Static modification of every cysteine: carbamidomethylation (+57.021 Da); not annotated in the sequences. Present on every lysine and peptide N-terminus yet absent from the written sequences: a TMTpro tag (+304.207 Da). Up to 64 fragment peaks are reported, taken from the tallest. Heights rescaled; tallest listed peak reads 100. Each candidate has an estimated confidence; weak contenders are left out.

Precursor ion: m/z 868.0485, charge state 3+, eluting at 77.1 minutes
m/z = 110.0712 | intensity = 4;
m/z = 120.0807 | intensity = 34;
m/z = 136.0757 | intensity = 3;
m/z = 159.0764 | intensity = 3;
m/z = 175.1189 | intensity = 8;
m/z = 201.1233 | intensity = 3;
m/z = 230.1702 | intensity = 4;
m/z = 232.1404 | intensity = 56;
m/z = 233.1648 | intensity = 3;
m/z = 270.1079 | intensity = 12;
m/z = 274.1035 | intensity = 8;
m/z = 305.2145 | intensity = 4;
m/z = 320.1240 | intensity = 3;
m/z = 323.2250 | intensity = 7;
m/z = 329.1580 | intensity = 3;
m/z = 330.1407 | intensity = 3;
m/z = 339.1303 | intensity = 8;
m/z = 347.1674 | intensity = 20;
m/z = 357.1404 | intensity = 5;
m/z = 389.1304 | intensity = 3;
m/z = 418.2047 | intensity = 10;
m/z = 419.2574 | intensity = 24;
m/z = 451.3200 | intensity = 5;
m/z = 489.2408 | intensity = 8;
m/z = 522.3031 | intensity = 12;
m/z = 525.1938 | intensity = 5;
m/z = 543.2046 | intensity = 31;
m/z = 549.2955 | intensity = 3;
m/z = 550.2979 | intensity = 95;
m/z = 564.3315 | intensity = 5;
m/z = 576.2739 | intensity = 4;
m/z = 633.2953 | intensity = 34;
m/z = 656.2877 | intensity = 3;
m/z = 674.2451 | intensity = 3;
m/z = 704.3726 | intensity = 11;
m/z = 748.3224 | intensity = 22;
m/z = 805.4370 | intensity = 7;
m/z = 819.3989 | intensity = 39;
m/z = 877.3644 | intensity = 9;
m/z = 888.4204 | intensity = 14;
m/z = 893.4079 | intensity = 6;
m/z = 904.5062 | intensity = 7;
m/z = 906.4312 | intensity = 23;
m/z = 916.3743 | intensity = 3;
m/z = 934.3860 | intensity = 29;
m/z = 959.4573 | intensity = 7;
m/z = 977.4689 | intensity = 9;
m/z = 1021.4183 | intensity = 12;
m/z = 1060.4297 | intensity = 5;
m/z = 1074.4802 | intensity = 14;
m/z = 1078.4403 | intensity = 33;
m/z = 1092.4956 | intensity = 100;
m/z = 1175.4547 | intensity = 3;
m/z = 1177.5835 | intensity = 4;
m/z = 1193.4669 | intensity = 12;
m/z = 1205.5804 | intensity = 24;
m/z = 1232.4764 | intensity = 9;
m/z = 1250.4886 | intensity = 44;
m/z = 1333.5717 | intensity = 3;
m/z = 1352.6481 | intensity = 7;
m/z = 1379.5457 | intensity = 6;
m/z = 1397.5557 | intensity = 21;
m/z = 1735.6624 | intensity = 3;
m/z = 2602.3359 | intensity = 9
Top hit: NMPGDSADLFGDGSGEDGSAAN[+0.9840]GR (0.99)
Modified residues: deamidation on N22 | Elemental formula: C98[13C]7H161N29[15N]2O44S | Calculated monoisotopic mass: 2601.1210 Da | Precursor error: +1.0 ppm | Intensity explained: 90% | Bonds covered: 22 of 23
Annotation:
m/z = 110.0712 | intensity = 4 | label = ?;
m/z = 120.0807 | intensity = 34 | label = immonium F;
m/z = 136.0757 | intensity = 3 | label = ?;
m/z = 159.0764 | intensity = 3 | label = int(SA);
m/z = 175.1189 | intensity = 8 | label = y1;
m/z = 201.1233 | intensity = 3 | label = ?;
m/z = 230.1702 | intensity = 4 | label = ?;
m/z = 232.1404 | intensity = 56 | label = y2;
m/z = 233.1648 | intensity = 3 | label = ?;
m/z = 270.1079 | intensity = 12 | label = int(PGD);
m/z = 274.1035 | intensity = 8 | label = int(DSA);
m/z = 305.2145 | intensity = 4 | label = cleaved tag;
m/z = 320.1240 | intensity = 3 | label = int(FGD);
m/z = 323.2250 | intensity = 7 | label = ?;
m/z = 329.1580 | intensity = 3 | label = y3-H2O;
m/z = 330.1407 | intensity = 3 | label = y3-NH3;
m/z = 339.1303 | intensity = 8 | label = ?;
m/z = 347.1674 | intensity = 20 | label = y3;
m/z = 357.1404 | intensity = 5 | label = int(PGDS);
m/z = 389.1304 | intensity = 3 | label = int(DSAD);
m/z = 418.2047 | intensity = 10 | label = y4;
m/z = 419.2574 | intensity = 24 | label = b1;
m/z = 451.3200 | intensity = 5 | label = ?;
m/z = 489.2408 | intensity = 8 | label = y5;
m/z = 522.3031 | intensity = 12 | label = a2;
m/z = 525.1938 | intensity = 5 | label = ?;
m/z = 543.2046 | intensity = 31 | label = int(PGDSAD);
m/z = 549.2955 | intensity = 3 | label = ?;
m/z = 550.2979 | intensity = 95 | label = b2;
m/z = 564.3315 | intensity = 5 | label = ?;
m/z = 576.2739 | intensity = 4 | label = y6;
m/z = 633.2953 | intensity = 34 | label = y7;
m/z = 656.2877 | intensity = 3 | label = ?;
m/z = 674.2451 | intensity = 3 | label = ?;
m/z = 704.3726 | intensity = 11 | label = b4;
m/z = 748.3224 | intensity = 22 | label = y8;
m/z = 805.4370 | intensity = 7 | label = ?;
m/z = 819.3989 | intensity = 39 | label = b5;
m/z = 877.3644 | intensity = 9 | label = y9;
m/z = 888.4204 | intensity = 14 | label = b6-H2O;
m/z = 893.4079 | intensity = 6 | label = ?;
m/z = 904.5062 | intensity = 7 | label = ?;
m/z = 906.4312 | intensity = 23 | label = b6;
m/z = 916.3743 | intensity = 3 | label = y10-H2O;
m/z = 934.3860 | intensity = 29 | label = y10;
m/z = 959.4573 | intensity = 7 | label = b7-H2O;
m/z = 977.4689 | intensity = 9 | label = b7;
m/z = 1021.4183 | intensity = 12 | label = y11;
m/z = 1060.4297 | intensity = 5 | label = y12-H2O;
m/z = 1074.4802 | intensity = 14 | label = b8-H2O;
m/z = 1078.4403 | intensity = 33 | label = y12;
m/z = 1092.4956 | intensity = 100 | label = b8;
m/z = 1175.4547 | intensity = 3 | label = y13-H2O;
m/z = 1177.5835 | intensity = 4 | label = a9;
m/z = 1193.4669 | intensity = 12 | label = y13;
m/z = 1205.5804 | intensity = 24 | label = b9;
m/z = 1232.4764 | intensity = 9 | label = y14-H2O;
m/z = 1250.4886 | intensity = 44 | label = y14;
m/z = 1333.5717 | intensity = 3 | label = ?;
m/z = 1352.6481 | intensity = 7 | label = b10;
m/z = 1379.5457 | intensity = 6 | label = y15-H2O;
m/z = 1397.5557 | intensity = 21 | label = y15;
m/z = 1735.6624 | intensity = 3 | label = ?;
m/z = 2602.3359 | intensity = 9 | label = ?

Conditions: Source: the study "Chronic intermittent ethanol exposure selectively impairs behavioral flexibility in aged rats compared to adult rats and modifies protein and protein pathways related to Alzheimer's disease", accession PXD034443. This one is from Rattus norvegicus. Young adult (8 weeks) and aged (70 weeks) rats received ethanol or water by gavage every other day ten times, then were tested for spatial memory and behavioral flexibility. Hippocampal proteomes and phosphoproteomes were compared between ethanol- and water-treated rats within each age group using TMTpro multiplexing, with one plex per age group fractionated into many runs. The sample: material: hippocampus; time: young adult (8 weeks old at start); tmt mix: ethanol gavage and water gavage rats; fraction: 9. The protease used was trypsin. MS used: Q Exactive HF.